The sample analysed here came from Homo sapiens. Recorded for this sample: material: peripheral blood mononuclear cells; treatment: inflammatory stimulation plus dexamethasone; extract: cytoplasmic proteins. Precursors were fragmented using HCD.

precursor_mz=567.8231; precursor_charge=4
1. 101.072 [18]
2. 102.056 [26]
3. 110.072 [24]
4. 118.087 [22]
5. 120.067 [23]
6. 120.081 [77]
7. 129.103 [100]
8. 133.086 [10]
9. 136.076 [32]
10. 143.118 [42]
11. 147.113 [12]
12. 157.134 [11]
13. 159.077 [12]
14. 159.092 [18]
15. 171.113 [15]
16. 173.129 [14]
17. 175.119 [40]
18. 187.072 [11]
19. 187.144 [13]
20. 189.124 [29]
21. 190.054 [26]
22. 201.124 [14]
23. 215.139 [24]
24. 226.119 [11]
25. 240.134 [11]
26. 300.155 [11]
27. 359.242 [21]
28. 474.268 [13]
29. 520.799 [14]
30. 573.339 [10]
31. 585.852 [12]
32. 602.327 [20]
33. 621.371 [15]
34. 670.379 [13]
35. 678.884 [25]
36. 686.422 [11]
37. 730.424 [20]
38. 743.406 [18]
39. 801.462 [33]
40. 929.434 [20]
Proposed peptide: KNKLEGLEDALQKAKQDLAR
Match confidence: firm, 99%
Calculated mass: 2267.2597 Da; Cleavages seen: 10 of 19; Precursor neutral mass: 2267.263 Da; Order taken from the database: K1-L7, L11-K13, L18-A19
Identified fragments:
- y1, 175.119
- y7, 801.462
- Imm-E, 102.056
- y12++, 678.884
- y3, 359.242
- y6, 730.424
- y5, 602.327
- y13++, 743.406
- Imm-Q, 101.072
- y11++, 621.371
- y9-NH3++, 520.799
- y4, 474.268
- y10++, 585.852
- b2-NH3, 226.119
- LEG internal, 300.155